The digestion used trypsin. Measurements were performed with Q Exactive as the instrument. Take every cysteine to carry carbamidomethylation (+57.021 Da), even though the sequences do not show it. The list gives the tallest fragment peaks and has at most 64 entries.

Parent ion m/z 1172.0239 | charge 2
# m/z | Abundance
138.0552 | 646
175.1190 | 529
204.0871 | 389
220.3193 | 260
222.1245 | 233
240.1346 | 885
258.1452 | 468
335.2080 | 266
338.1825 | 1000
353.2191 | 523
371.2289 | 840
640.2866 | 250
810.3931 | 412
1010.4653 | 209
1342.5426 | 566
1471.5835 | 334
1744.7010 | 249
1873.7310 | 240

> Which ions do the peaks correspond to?
* 175.12 = y1
* 240.13 = b2-H2O
* 258.15 = b2
* 338.18 = y2
* 353.22 = b3-H2O
* 371.23 = b3
* 640.29 = y5
* 810.39 = y7
* 1010.47 = y9
* 1342.54 = y12
* 1471.58 = y13
* 1744.70 = y15
* 1873.73 = y16

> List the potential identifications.
1. EKLVECLEGN(+0.98)CAEGLGMNYR (0.90)

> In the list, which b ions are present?
b2 and b3.

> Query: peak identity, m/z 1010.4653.
m/z 1010.4653 is assigned as y9, that is, the last 9 residues (AEGLGMNYR), charge 1+.

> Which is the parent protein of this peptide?
Prothrombin (F2, F7BFJ1), residues 99 to 118.